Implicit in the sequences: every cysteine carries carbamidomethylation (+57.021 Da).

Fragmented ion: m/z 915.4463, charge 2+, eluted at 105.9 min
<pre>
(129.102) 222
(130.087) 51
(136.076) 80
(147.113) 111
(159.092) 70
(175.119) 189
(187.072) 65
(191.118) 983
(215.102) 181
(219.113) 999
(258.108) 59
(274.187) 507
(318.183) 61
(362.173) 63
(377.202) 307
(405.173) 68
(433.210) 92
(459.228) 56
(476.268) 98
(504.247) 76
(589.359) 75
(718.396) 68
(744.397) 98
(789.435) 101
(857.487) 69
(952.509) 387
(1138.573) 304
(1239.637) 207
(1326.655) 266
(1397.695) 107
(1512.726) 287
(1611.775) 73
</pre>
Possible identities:
#1 AFVDASTWYAELVTEK: 0.90
Elemental formula: C85H124N18O27 | Theoretical neutral mass: 1828.8883 Da | Matched intensity: 84% | Backbone bonds with an ion: 13 of 15 | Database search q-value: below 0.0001 | Order not shown by the fragments: A1-F2, T14-E15
Identified fragments:
<pre>
(129.102) 222 <y1-H2O>
(130.087) 51 <y1-NH3>
(136.076) 80 <immonium Y>
(147.113) 111 <y1>
(159.092) 70 <immonium W>
(175.119) 189 <unassigned>
(187.072) 65 <int DA>
(191.118) 983 <a2>
(215.102) 181 <int VD>
(219.113) 999 <b2>
(258.108) 59 <unassigned>
(274.187) 507 <unassigned>
(318.183) 61 <b3>
(362.173) 63 <int FVD>
(377.202) 307 <y3>
(405.173) 68 <unassigned>
(433.210) 92 <b4>
(459.228) 56 <unassigned>
(476.268) 98 <y4>
(504.247) 76 <b5>
(589.359) 75 <y5>
(718.396) 68 <y6>
(744.397) 98 <unassigned>
(789.435) 101 <y7>
(857.487) 69 <unassigned>
(952.509) 387 <y8>
(1138.573) 304 <y9>
(1239.637) 207 <y10>
(1326.655) 266 <y11>
(1397.695) 107 <y12>
(1512.726) 287 <y13>
(1611.775) 73 <y14>
</pre>

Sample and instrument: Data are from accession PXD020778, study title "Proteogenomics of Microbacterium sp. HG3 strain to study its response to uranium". Organism(s): Microbacterium sp. Sample conditions: strain: HG3. Enzymatic digestion was performed using trypsin. MS used: Q Exactive HF.